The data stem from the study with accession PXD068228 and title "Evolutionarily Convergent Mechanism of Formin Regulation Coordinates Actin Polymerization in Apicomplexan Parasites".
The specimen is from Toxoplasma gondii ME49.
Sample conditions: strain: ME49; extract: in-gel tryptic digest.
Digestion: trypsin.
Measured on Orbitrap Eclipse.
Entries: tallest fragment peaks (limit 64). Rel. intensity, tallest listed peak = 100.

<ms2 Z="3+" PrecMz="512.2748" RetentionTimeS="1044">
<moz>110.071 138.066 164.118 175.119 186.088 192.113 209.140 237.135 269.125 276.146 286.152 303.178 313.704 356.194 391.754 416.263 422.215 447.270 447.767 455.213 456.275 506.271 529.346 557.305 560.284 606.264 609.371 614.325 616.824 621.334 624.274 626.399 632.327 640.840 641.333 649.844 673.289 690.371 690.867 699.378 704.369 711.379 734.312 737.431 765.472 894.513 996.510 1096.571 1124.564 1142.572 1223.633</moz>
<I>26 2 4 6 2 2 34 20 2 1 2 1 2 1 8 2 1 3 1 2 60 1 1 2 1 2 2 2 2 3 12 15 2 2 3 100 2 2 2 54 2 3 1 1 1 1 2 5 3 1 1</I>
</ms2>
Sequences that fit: {"HVGQSDERPLLQR": 0.99}
Modified residues: none
Elemental formula: C64H107N23O21
Monoisotopic mass: 1533.8012 Da
Cleavages seen: 11 of 12
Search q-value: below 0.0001
Protein match: Serine/threonine specific protein phosphatase (TGME49_304955, S8G6N7)
Protein positions: 2510-2522
Residues the ladder does not order: S5-D6
Annotation:
y1 +R 175.119
y2 +Q 303.178
y3 +L 416.263
y4 +L 529.346
y5 +P 626.399
y5(2+) 313.704
y6(2+) +R 391.754
y7(2+) +E 456.275
y9(2+) +SD 557.305
y10(2+) +Q 621.334
y11(2+) +G 649.844
y12(2+) +V 699.378
b2 +HV 237.135
b4 +GQ 422.215
b6 +SD 624.274
b8(2+) +ER 455.213
b10(2+) +PL 560.284
b11(2+) +L 616.824
y2-NH3 286.152
y5-NH3 609.371
y6-NH3 765.472
y7-NH3 894.513
y7-H2O(2+) 447.270
y7-NH3(2+) 447.767
y9-NH3 1096.571
y11-H2O(2+) 640.840
y11-NH3(2+) 641.333
y12-H2O(2+) 690.371
y12-NH3(2+) 690.867
b3-H2O 276.146
b6-H2O 606.264
a2 209.140
p-H2O(3+) 506.271
GQ internal 186.088
H immonium 110.071